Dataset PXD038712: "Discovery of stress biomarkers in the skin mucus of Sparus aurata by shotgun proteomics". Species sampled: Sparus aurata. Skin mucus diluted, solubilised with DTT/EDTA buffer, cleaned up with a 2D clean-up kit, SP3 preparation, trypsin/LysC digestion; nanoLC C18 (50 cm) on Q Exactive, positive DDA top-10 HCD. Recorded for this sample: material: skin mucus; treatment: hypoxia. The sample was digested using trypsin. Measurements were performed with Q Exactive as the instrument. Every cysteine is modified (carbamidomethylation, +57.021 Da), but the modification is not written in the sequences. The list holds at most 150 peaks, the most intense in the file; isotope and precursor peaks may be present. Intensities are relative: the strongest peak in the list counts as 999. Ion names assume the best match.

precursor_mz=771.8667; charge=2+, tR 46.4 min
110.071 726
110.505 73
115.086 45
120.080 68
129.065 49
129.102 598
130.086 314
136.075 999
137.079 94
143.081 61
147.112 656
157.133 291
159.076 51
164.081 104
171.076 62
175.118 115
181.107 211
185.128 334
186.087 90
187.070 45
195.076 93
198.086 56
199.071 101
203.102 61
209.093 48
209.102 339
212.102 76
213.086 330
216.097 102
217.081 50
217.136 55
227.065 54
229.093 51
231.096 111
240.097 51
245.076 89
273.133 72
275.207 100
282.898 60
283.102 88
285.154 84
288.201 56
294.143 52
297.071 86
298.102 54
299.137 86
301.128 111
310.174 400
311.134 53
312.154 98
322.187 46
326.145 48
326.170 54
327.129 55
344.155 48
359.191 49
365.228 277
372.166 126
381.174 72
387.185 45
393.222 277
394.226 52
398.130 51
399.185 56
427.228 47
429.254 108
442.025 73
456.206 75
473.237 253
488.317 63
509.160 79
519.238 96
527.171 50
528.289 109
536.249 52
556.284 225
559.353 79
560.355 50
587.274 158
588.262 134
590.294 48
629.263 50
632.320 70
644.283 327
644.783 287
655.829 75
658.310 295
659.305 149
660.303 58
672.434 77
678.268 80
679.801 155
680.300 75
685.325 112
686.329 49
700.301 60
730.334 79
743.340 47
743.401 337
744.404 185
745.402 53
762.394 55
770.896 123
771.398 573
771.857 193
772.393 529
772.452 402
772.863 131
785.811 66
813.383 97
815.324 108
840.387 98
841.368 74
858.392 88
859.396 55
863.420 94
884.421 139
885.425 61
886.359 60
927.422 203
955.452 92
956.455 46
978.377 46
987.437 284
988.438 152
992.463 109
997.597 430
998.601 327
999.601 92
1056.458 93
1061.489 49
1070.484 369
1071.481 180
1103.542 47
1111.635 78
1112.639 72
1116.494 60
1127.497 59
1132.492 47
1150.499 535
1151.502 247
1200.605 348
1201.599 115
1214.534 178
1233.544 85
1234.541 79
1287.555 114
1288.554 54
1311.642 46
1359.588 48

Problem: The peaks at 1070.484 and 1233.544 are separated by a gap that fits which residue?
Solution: gap=163.060; residue=tyrosine (Y); residue mass=163.063

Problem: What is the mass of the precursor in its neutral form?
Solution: Multiplying (m/z − 1.00728) by 2 gives a neutral mass of 1541.719 Da.

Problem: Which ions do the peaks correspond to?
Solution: 147.112 = y1 +K, 310.174 = y2 +Y, 473.237 = y3 +Y, 588.262 = y4 +D, 659.305 = y5 +A, 730.334 = y6 +A, 858.392 = y7 +Q, 987.437 = y8 +E, 1150.499 = y9 +Y, 1287.555 = y10 +H, 644.283 = y10++, 679.801 = y11++ +A, 185.128 = b2 +AI, 393.222 = b4 +AH, 556.284 = b5 +Y, 685.325 = b6 +E, 813.383 = b7 +Q, 884.421 = b8 +A, 955.452 = b9 +A, 1070.484 = b10 +D, 1233.544 = b11 +Y, 129.102 = y1-H2O, 130.086 = y1-NH3, 456.206 = y3-NH3, 840.387 = y7-H2O, 841.368 = y7-NH3, 1132.492 = y9-H2O, 157.133 = a2, 365.228 = a4, 528.289 = a5, 771.857 = parent++, 115.086 = int(AA-CO), 143.081 = int(AA), 159.076 = int(AD-CO), 181.107 = int(AH-CO), 187.070 = int(AD), 209.102 = int(AH), 273.133 = int(HY-CO), 301.128 = int(HY), 322.187 = int(IAH), 372.166 = int(AHY), 110.071 = H immonium, 136.075 = Y immonium, 137.079 = Y immonium iso1, 394.226 = b4 iso1, 644.783 = y10++ iso1, 660.303 = y5 iso1, 680.300 = y11++ iso1, 686.329 = b6 iso1, 859.396 = y7 iso1, 885.425 = b8 iso1, 956.455 = b9 iso1, 988.438 = y8 iso1, 1071.481 = b10 iso1, 1151.502 = y9 iso1, 1234.541 = b11 iso1, 1288.554 = y10 iso1

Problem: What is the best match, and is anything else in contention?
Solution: AIAHYEQAADYYK, 99%
Probable co-eluting peptide: EDANNPDILANVKK (2+), giving 245.076 = b2, 275.207 = y2, 488.317 = y4, 559.353 = y5, 672.434 = y6, 997.597 = y9, 1111.635 = y10